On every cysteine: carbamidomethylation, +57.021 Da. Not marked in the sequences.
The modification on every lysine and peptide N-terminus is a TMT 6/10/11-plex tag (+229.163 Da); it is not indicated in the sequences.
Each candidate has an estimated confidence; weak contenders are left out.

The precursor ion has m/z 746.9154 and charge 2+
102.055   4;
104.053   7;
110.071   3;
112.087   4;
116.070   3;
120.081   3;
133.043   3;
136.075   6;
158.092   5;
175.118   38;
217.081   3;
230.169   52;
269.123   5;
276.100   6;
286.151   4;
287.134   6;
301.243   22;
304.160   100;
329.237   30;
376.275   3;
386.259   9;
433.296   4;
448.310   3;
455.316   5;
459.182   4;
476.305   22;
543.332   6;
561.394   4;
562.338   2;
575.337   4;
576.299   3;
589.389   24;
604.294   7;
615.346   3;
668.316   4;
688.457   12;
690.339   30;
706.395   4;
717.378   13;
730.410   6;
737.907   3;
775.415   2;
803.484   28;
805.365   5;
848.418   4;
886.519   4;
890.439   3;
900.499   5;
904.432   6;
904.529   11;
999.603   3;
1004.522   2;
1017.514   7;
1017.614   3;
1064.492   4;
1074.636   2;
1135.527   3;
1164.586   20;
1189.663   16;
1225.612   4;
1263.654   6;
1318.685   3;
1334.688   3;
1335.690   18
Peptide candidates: {"VFLVDTIGDER": "99%"}
Modified residues: only the fixed ones; Molecular formula: C64[13C]4H110N15[15N]O21; Calculated mass: 1491.8136 Da; Precursor error: +1.8 ppm; Protein match: Macrophage mannose receptor 1-like (NEMVEDRAFT_v1g238062, A7RGE1); Protein's organism: Nematostella vectensis; Residues the ladder does not order: none
Assignments: 102.06: imm E, 112.09: imm R-NH3, 120.08: imm F, 158.09: y1-NH3, 175.12: y1, 217.08: DT internal, 230.17: tag ion, 286.15: y2-H2O, 287.13: y2-NH3, 301.24: a1, 304.16: y2, 329.24: b1, 448.31: a2, 459.18: y4-NH3, 476.31: b2, 561.39: a3, 589.39: b3, 688.46: b4, 690.34: y6, 737.91: precursor-H2O 2+, 803.48: b5, 805.37: y7, 886.52: b6-H2O, 904.43: y8, 904.53: b6, 999.60: b7-H2O, 1017.51: y9, 1017.61: b7, 1074.64: b8, 1164.59: y10, 1189.66: b9

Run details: Sample species: Nematostella vectensis. The sample: material: decellularized mesoglea (extracellular matrix). Cleaved with trypsin. The data come from Q Exactive.